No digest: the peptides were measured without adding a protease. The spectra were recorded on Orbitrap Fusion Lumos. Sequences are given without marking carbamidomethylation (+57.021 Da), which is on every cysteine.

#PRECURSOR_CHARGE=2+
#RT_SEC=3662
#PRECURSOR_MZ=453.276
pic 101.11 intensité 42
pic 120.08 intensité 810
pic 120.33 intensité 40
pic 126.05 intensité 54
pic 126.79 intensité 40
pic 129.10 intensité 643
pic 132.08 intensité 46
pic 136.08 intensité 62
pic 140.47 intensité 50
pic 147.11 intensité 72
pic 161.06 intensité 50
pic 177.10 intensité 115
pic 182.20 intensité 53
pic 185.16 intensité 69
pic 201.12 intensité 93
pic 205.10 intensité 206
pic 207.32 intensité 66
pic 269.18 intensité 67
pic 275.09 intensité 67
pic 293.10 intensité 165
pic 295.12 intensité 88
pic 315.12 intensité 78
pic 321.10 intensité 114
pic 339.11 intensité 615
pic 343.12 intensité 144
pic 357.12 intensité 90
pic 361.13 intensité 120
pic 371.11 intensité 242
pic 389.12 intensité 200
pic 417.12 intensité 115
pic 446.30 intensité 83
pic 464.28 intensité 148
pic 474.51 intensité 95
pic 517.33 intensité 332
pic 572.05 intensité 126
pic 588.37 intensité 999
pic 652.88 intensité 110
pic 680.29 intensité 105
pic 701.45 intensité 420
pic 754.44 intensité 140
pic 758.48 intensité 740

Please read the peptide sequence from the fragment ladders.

A precursor at m/z 453.276 with charge 2+ means a neutral mass of 904.537 Da.

y fragments, read from the C-terminus, starting with one water and one proton (19.018):
y1 147.11: +128.09 = K
y(n) 446.30: +299.19 = an unassigned stretch
y(n) 517.33: +71.03 = A
y(n) 588.37: +71.04 = A
y(n) 701.45: +113.08 = L/I
y(n) 758.48: +57.03 = G
Delta mass, final y ion to intact peptide (MH+): 147.06 = F

Putting the steps together: FGLAA[gap 299.19]K. This is not a full sequence. L is written for L/I.

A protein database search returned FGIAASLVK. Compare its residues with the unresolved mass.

The gap of 299.19 is SLV, calculated 299.185.
Whole peptide: calculated 904.538 Da, measured 904.537.

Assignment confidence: firm, 99%
Marked peaks:
ion	m/z
y6	588.37
Imm-F	120.08
y8	758.48
y1-H2O	129.10
y7	701.45
y5	517.33
b2	205.10
a2	177.10
int(SL)	201.12
y4	446.30
y1	147.11
Imm-K	101.11